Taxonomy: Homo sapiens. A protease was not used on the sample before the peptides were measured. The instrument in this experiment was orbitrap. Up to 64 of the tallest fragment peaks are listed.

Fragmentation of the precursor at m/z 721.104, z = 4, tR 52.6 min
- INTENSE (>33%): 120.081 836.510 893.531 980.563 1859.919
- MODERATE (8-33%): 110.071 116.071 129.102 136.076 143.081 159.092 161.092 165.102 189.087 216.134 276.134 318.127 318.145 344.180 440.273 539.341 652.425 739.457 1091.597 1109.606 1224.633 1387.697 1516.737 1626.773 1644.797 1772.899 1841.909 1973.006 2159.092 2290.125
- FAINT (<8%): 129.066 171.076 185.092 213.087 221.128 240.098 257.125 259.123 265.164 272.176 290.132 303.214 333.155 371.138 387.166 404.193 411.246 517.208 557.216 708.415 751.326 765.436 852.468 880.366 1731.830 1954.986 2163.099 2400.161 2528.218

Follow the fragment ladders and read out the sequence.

The neutral mass calculated from the precursor m/z 721.104 and charge 4+ is 2880.387 Da.

y fragments, read from the C-terminus, starting with one water and one proton (19.018):
y2 303.214: +284.196 = maybe K + R; order not shown
y3 440.273: +137.059 = H
y4 539.341: +99.068 = V
y5 652.425: +113.084 = L/I
y6 739.457: +87.032 = S
y7 836.510: +97.053 = P
y8 893.531: +57.021 = G
y9 980.563: +87.032 = S
y10 1109.606: +129.043 = E
y11 1224.633: +115.027 = D
y12 1387.697: +163.064 = Y
y13 1516.737: +129.040 = E
y14 1644.797: +128.060 = Q
y15 1772.899: +128.102 = K
y16 1859.919: +87.020 = S
y17 1973.006: +113.087 = L/I
y18 2159.092: +186.086 = W
y19 2290.125: +131.033 = M
Gap between the last y ion and the whole peptide (MH+): 591.27 = residues left unassigned

Reading, N- to C-terminus: <gap 591.27>MWLSKQEYDESGPSLVH<gap 284.196> (unresolved stretches are given as masses). L is written for L/I.

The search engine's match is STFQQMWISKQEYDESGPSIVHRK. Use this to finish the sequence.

591.27 = STFQQ (calculated 591.265)
284.196 = RK (calculated 284.196)
Its calculated mass is 2880.386 Da, and the precursor gives 2880.387.

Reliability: 0.99
Identified fragments:
| m/z | ion |
|---|---|
| 303.214 | y2 |
| 440.273 | y3 |
| 539.341 | y4 |
| 652.425 | y5 |
| 739.457 | y6 |
| 836.510 | y7 |
| 893.531 | y8 |
| 980.563 | y9 |
| 1109.606 | y10 |
| 1224.633 | y11 |
| 1387.697 | y12 |
| 1516.737 | y13 |
| 1644.797 | y14 |
| 1772.899 | y15 |
| 1859.919 | y16 |
| 1973.006 | y17 |
| 2159.092 | y18 |
| 2290.125 | y19 |
| 189.087 | b2 |
| 129.102 | y1-H2O |
| 1091.597 | y10-H2O |
| 1626.773 | y14-H2O |
| 1841.909 | y16-H2O |
| 1954.986 | y17-H2O |
| 2400.161 | y20-H2O |
| 2528.218 | y21-H2O |
| 171.076 | b2-H2O |
| 318.145 | b3-H2O |
| 161.092 | a2 |
| 185.092 | int. PS |
| 216.134 | int. SK |
| 257.125 | int. QQ |
| 276.134 | int. FQ |
| 290.132 | int. MW-CO |
| 318.127 | int. MW |
| 404.193 | int. FQQ |
| 110.071 | imm. H |
| 120.081 | imm. F |
| 136.076 | imm. Y |
| 159.092 | imm. W |